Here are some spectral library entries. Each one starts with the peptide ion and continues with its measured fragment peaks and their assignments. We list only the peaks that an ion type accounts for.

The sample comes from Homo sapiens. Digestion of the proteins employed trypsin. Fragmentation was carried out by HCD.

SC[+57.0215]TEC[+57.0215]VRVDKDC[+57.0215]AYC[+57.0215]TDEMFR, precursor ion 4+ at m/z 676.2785
102.06;0.10 [immonium E]
120.08;0.15 [immonium F]
133.04;0.35 [immonium C(cam)]
136.08;0.58 [immonium Y]
175.12;0.28 [y1]
203.10;0.19 [TE-CO internal]
204.08;0.08 [C[+57.0215]A-CO internal]
220.08;0.18 [a2]
231.10;0.17 [TE internal]
232.08;0.07 [C[+57.0215]A internal]
245.08;0.07 [DE internal]
248.07;0.44 [b2]
305.16;0.08 [y2-NH3]
322.19;0.16 [y2]
453.23;0.29 [y3]
564.26;0.10 [y4-H2O]
582.27;0.56 [y4]
697.30;0.47 [y5]
798.35;0.87 [y6]
819.01;0.73 [y19+++]
872.36;0.08 [y20+++]
958.38;1.00 [y7]
1121.44;0.50 [y8]
1192.48;0.14 [y9]
1352.51;0.07 [y10]
Confidence: secure, 99%

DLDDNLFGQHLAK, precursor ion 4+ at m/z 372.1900
110.07;0.06 [immonium H]
120.08;0.91 [immonium F]
129.10;0.13 [y1-H2O]
130.09;0.10 [y1-NH3]
147.11;0.16 [y1]
200.14;0.05 [y2-H2O]
201.12;0.70 [a2]
218.15;0.15 [y2]
229.12;0.21 [b2]
267.49;0.09 [y7+++]
290.17;0.06 [y5-NH3++]
318.68;0.07 [y6-NH3++]
323.15;0.12 [GQH internal]
327.19;0.99 [y6++]
331.23;0.12 [y3]
344.15;0.11 [b3]
345.11;0.18 [DDN internal]
392.21;0.05 [y7-NH3++]
400.73;1.00 [y7++]
436.23;0.11 [GQHL internal]
441.16;0.06 [b4-H2O]
459.17;0.10 [b4]
468.29;0.28 [y4]
556.19;0.07 [b5-NH3]
573.22;0.26 [b5]
596.35;0.07 [y5]
653.37;0.41 [y6]
669.27;0.05 [b6-NH3]
686.30;0.07 [b6]
800.44;0.08 [y7]
Confidence: secure, 99%

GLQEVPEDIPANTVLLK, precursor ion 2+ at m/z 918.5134
129.10;0.04 [y1-H2O]
143.12;0.05 [a2]
147.11;0.03 [y1]
171.11;0.06 [b2]
240.10;0.02 [QE-H2O internal]
242.15;0.04 [LQ internal]
258.11;0.22 [QE internal]
299.17;0.16 [b3]
339.17;0.02 [QEV-H2O internal]
342.13;0.04 [PED internal]
357.18;0.10 [QEV internal]
400.22;0.04 [a4]
428.22;0.36 [b4]
455.21;0.03 [EVPE internal]
483.26;0.04 [PANTV internal]
499.29;0.13 [a5]
509.27;0.06 [b5-H2O]
527.28;0.16 [b5]
596.34;0.04 [PANTVL internal]
655.37;0.04 [y12++]
704.91;0.02 [y13++]
855.53;0.24 [y8]
968.62;0.07 [y9]
1083.64;0.04 [y10]
1212.70;0.03 [y11]
1292.71;0.03 [y12-NH3]
1309.74;1.00 [y12]
1408.82;0.04 [y13]
Confidence: secure, 99%